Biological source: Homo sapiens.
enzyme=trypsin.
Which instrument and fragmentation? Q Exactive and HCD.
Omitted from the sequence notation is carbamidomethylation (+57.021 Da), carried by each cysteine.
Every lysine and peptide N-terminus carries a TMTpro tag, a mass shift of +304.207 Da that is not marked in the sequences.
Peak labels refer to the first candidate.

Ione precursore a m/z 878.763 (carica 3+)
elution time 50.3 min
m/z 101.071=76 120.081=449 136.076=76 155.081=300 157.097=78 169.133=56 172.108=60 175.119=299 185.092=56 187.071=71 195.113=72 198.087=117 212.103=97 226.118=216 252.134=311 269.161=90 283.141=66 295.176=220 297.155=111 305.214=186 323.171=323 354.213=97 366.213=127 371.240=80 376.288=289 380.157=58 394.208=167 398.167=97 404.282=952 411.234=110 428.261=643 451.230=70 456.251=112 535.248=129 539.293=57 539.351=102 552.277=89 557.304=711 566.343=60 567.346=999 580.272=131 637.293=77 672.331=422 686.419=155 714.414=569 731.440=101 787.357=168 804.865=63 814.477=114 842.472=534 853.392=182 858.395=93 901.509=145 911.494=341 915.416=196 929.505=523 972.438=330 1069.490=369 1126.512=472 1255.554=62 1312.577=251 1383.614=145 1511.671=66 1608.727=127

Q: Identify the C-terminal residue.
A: That is arginine (R).

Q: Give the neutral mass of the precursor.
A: Evaluating 3 × (m/z − 1.00728) gives 2633.267 Da.

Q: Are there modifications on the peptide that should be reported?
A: None to report.

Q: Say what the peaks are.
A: 175.119 is y1 +R; 371.240 is y3 +PV; 428.261 is y4 +G; 557.304 is y5 +E; 672.331 is y6 +D; 787.357 is y7 +D; 858.395 is y8 +A; 915.416 is y9 +G; 972.438 is y10 +G; 1069.490 is y11 +P; 535.248 is y11^2+; 1126.512 is y12 +G; 1255.554 is y13 +E; 1312.577 is y14 +G; 1383.614 is y15 +A; 1511.671 is y17 +GA; 1608.727 is y18 +P; 804.865 is y18^2+; 853.392 is y19^2+ +P; 404.282 is b1 +V; 567.346 is b2 +Y; 714.414 is b3 +F; 842.472 is b4 +Q; 929.505 is b5 +S; 354.213 is y3-NH3; 411.234 is y4-NH3; 539.293 is y5-H2O; 911.494 is b5-H2O; 376.288 is a1; 539.351 is a2; 686.419 is a3; 814.477 is a4; 901.509 is a5; 155.081 is PG internal; 157.097 is SP-CO internal; 185.092 is SP internal; 187.071 is GE internal; 195.113 is PP internal; 212.103 is GPG internal; 226.118 is PGA internal; 252.134 is PPG internal; 283.141 is PGGA internal; 297.155 is PGAA internal; 323.171 is PPGA internal; 394.208 is PPGAA internal; 398.167 is PGGAD internal; 451.230 is PPGAAG internal; 101.071 is immonium Q; 120.081 is immonium F; 136.076 is immonium Y; 305.214 is cleaved tag

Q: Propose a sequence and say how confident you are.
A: VYFQSPPGAAGEGPGGADDEGPVR [0.99]